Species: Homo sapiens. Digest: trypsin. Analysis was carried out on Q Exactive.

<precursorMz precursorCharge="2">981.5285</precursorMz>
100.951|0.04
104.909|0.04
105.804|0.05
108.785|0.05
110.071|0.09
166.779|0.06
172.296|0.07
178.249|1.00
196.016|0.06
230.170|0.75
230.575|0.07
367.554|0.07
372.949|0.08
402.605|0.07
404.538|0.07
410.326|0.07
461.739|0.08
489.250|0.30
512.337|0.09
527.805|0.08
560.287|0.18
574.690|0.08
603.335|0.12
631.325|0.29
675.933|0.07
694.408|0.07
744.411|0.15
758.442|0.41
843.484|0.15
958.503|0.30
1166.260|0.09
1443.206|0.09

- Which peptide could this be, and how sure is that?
  [TMT6plex]-SGDAAIVDM[Oxidation]VPGK[TMT6plex]PM
Confidence in the match: very high

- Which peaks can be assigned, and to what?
  * 758.442 = y5
* 489.250 = b3
* 560.287 = b4
* 631.325 = b5
* 744.411 = b6
* 843.484 = b7
* 958.503 = b8
* 512.337 = internal PGK[TMT6plex]
* 230.170 = whole tag

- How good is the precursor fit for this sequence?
  Calculated m/z 981.5257 implies an error of +2.9 ppm.

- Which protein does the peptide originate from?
  Elongation factor 1-alpha 1 (EEF1A1, P68104), residues 396 to 410 (other genes whose proteins hold it: 1).

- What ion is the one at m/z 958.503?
  That's b8 at m/z 958.503, in other words the first 8 residues (SGDAAIVD), charge 1+.

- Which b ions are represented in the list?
  b3, b4, b5, b6, b7 and b8.